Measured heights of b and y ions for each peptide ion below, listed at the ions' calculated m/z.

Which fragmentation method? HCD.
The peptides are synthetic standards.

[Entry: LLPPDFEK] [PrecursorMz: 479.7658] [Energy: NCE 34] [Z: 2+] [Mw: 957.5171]
mz         Intensity  ion
147.113    28         y1
227.175    26         b2
276.155    13         y2
318.155    8          y5(2+)
366.682    69         y6(2+)
423.224    19         y3
538.251    9          y4
635.304    83         y5
732.356    100        y6
END

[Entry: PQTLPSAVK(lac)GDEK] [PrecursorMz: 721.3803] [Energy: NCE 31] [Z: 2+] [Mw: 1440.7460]
mz         Intensity  ion
147.113    22         y1
226.119    59         b2
276.155    14         y2
327.166    49         b3
391.182    1          y3
440.250    15         b4
448.204    13         y4
501.759    5          y9(2+)
537.303    1          b5
648.320    16         y5
648.328    16         b12(2+)
747.388    2          y6
794.441    1          b8
818.425    7          y7
905.457    5          y8
994.557    2          b9
1002.510   100        y9
1115.594   11         y10
1166.605   1          b11
1216.642   19         y11
END

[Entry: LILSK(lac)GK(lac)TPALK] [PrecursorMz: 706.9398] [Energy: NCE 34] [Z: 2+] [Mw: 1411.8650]
mz         Intensity  ion
147.113    15         y1
227.175    92         b2
260.197    16         y2
331.234    6          y3
340.259    10         b3
427.292    4          b4
428.287    96         y4
493.798    19         y8(2+)
529.334    25         y5
537.314    10         y9(2+)
593.856    3          y10(2+)
729.451    9          y6
786.472    100        y7
986.588    33         y8
1073.620   75         y9
1186.704   55         y10
END

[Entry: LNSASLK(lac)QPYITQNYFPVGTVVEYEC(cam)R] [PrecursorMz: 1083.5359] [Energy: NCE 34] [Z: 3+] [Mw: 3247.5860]
mz         Intensity  ion
175.119    100        y1
228.134    67         b2
315.166    15         b3
473.235    24         b5
897.457    31         b15(2+)
914.494    32         b8
1055.483   23         y8
1112.504   67         y9
1232.086   23         y20(2+)
END

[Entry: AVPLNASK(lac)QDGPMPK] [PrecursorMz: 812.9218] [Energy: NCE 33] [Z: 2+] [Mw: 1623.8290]
mz         Intensity  ion
147.113    11         y1
171.113    10         b2
244.166    100        y2
268.166    11         b3
375.206    4          y3
472.259    9          y4
529.280    90         y5
566.330    2          b6
622.801    3          y11(2+)
644.307    23         y6
679.343    3          y12(2+)
727.869    44         y13(2+)
772.366    27         y7
777.403    2          y14(2+)
972.482    26         y8
1059.514   72         y9
1130.551   47         y10
1244.594   98         y11
1357.678   24         y12
1454.731   23         y13
END

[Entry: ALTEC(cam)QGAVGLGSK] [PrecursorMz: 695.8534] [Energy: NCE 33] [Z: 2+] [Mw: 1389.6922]
mz         Intensity  ion
147.113    19         y1
185.128    58         b2
234.145    12         y2
286.176    26         b3
291.166    55         y3
404.250    16         y4
415.219    10         b4
461.272    94         y5
488.748    19         y10(2+)
560.340    40         y6
631.377    19         y7
660.335    3          y13(2+)
688.399    100        y8
816.457    40         y9
831.367    3          b8
976.488    84         y10
1105.531   42         y11
1206.578   52         y12
END

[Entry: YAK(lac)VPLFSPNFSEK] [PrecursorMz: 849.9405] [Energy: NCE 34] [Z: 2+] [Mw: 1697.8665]
mz         Intensity  ion
147.113    4          y1
235.108    4          b2
363.187    3          y3
435.224    100        b3
510.256    3          y4
534.292    5          b4
583.298    2          y10(2+)
624.299    1          y5
721.352    32         y6
808.384    16         y7
955.452    12         y8
1068.536   4          y9
1165.589   85         y10
1264.657   9          y11
END

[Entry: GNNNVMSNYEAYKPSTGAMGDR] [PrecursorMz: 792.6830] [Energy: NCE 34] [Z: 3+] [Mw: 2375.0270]
mz         Intensity  ion
172.072    7          b2
175.119    15         y1
286.115    3          b3
347.167    2          y3
400.158    5          b4
446.203    2          y9(2+)
499.226    4          b5
510.251    4          y10(2+)
549.245    1          y5
606.266    4          y6
627.301    1          y12(2+)
691.822    4          y13(2+)
707.314    3          y7
773.354    6          y14(2+)
794.346    6          y8
830.375    4          y15(2+)
873.891    15         y16(2+)
891.399    100        y9
939.411    18         y17(2+)
988.946    6          y18(2+)
1019.494   16         y10
1045.967   3          y19(2+)
1182.557   14         y11
1253.594   15         y12
1382.637   7          y13
1545.700   2          y14
1746.775   1          y16
END

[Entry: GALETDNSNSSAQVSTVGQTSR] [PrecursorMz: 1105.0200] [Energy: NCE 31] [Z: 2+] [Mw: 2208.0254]
mz         Intensity  ion
129.066    1          b2
175.119    12         y1
242.150    13         b3
262.151    17         y2
363.199    22         y3
371.193    8          b4
472.240    5          b5
491.257    8          y4
548.279    100        y5
587.267    5          b6
647.347    23         y6
701.310    2          b7
748.395    35         y7
788.342    7          b8
835.427    91         y8
902.385    5          b9
934.495    35         y9
989.417    4          b10
1040.991   1          y20(2+)
1062.554   32         y10
1076.449   2          b11
1133.591   14         y11
1147.486   1          b12
1220.623   18         y12
1275.545   4          b13
1307.655   24         y13
1374.613   4          b14
1421.698   13         y14
1508.730   9          y15
1562.693   1          b16
1622.773   6          y16
1737.800   7          y17
1838.848   1          y18
1846.841   1          b19
1967.890   3          y19
END

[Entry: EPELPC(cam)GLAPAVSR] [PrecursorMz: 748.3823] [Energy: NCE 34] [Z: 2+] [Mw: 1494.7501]
mz         Intensity  ion
175.119    16         y1
227.103    6          b2
262.151    5          y2
356.145    6          b3
465.745    3          y9(2+)
469.229    2          b4
514.271    20         y10(2+)
529.309    22         y5
600.346    14         y6
713.430    4          y7
770.452    17         y8
930.483    12         y9
1027.535   100        y10
1140.619   4          y11
1269.662   3          y12
END

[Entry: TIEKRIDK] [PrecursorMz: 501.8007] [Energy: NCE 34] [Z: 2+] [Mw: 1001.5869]
mz         Intensity  ion
147.113    15         y1
215.139    1          b2
262.140    23         y2
344.182    4          b3
375.224    4          y3
472.277    100        b4
628.378    1          b5
856.489    1          b7
END

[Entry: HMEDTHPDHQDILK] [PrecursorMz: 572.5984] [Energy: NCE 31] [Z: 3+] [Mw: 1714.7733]
mz         Intensity  ion
147.113    99         y1
260.197    41         y2
269.107    59         b2
373.281    23         y3
376.145    17         b6(2+)
377.216    19         y6(2+)
398.149    7          b3
424.671    5          b7(2+)
482.185    11         b8(2+)
483.256    76         y8(2+)
513.176    34         b4
550.714    4          b9(2+)
551.786    54         y9(2+)
614.224    34         b5
614.744    1          b10(2+)
659.823    16         y11(2+)
672.257    100        b11(2+)
724.344    21         y12(2+)
728.799    33         b12(2+)
751.283    40         b6
789.865    29         y13(2+)
848.336    1          b7
963.362    6          b8
965.505    67         y8
END

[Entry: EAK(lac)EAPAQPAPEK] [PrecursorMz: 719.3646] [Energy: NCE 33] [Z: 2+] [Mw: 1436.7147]
mz         Intensity  ion
147.113    5          y1
201.087    3          b2
276.155    2          y2
373.208    49         y3
401.203    52         b3
419.227    3          y8(2+)
444.245    6          y4
449.219    1          b8(2+)
454.745    1          y9(2+)
530.246    6          b4
541.298    69         y5
601.283    3          b5
619.325    2          y11(2+)
669.357    3          y6
698.336    1          b6
740.394    6          y7
769.373    1          b7
837.446    100        y8
897.431    1          b8
908.484    51         y9
1037.526   36         y10
1065.521   1          b10
1237.642   4          y11
END

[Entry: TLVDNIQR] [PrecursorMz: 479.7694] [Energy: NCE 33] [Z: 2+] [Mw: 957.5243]
mz         Intensity  ion
175.119    17         y1
215.139    35         b2
303.178    6          y2
314.207    1          b3
416.262    3          y3
429.234    1          b4
530.305    38         y4
645.331    52         y5
744.400    100        y6
857.484    5          y7
END